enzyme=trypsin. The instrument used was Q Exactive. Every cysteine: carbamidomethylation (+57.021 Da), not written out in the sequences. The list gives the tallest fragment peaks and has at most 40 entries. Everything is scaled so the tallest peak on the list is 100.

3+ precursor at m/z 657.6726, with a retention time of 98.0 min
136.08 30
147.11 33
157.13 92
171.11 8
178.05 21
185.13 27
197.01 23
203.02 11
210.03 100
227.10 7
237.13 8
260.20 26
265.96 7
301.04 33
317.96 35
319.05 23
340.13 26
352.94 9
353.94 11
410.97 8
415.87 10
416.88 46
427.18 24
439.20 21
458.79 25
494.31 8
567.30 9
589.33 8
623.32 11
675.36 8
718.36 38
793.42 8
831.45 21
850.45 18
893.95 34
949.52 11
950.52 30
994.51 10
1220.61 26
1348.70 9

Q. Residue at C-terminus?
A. Lysine, symbol K.

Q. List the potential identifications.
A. AISDHVKPEYIEEAELK, 99%

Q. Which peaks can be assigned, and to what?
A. 147.11 [y1], 260.20 [y2], 589.33 [y5], 718.36 [y6], 831.45 [y7], 994.51 [y8], 1220.61 [y10], 1348.70 [y11], 893.95 [y15^2], 185.13 [b2], 623.32 [b6], 157.13 [a2], 227.10 [int. PE], 237.13 [int. HV], 340.13 [int. SDH], 439.20 [int. SDHV], 136.08 [imm Y]

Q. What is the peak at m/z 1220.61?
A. It is y10 at m/z 1220.61: the last 10 residues (PEYIEEAELK), charge 1+.